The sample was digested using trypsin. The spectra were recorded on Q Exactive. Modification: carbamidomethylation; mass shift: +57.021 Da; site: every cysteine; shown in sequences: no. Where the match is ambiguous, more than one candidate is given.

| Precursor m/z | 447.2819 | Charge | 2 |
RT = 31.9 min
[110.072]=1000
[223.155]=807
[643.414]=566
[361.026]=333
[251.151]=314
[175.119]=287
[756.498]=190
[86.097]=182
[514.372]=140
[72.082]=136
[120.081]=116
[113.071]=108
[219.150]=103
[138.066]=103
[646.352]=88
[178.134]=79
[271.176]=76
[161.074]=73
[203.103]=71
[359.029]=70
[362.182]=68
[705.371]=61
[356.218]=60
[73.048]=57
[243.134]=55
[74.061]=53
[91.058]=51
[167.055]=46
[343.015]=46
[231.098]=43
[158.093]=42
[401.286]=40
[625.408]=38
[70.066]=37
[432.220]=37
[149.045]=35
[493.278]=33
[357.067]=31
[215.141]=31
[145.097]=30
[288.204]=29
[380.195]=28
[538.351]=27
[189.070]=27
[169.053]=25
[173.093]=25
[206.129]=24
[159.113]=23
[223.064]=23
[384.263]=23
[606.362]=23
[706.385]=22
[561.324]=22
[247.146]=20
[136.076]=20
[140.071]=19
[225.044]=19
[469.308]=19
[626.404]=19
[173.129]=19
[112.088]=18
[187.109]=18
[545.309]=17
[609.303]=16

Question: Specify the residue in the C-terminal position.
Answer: Arginine, i.e. R.

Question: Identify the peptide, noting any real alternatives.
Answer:
* HIEIIIR (confidence 0.99)

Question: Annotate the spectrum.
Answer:
86.097	imm(L/I)
110.072	imm(H)
112.088	imm(R-NH3)
158.093	y1-NH3+
175.119	y1+
215.141	internal-IE-CO
223.155	a2+
243.134	internal-IE
247.146	b4++
251.151	b2+
271.176	y2-NH3+
288.204	y2+
356.218	internal-IEI
362.182	b3-H2O+
380.195	b3+
384.263	y3-NH3+
401.286	y3+
493.278	b4+
514.372	y4+
606.362	b5+
625.408	y5-H2O+
643.414	y5+
756.498	y6+

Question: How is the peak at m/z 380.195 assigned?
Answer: That's b3+ at m/z 380.195, in other words the first 3 residues (HIE), charge 1+.

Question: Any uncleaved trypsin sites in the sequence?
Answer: No missed cleavages.

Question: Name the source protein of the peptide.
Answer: DNA-directed RNA polymerase subunit beta' (rpoC, Q0RRS9), residues 1128 to 1134.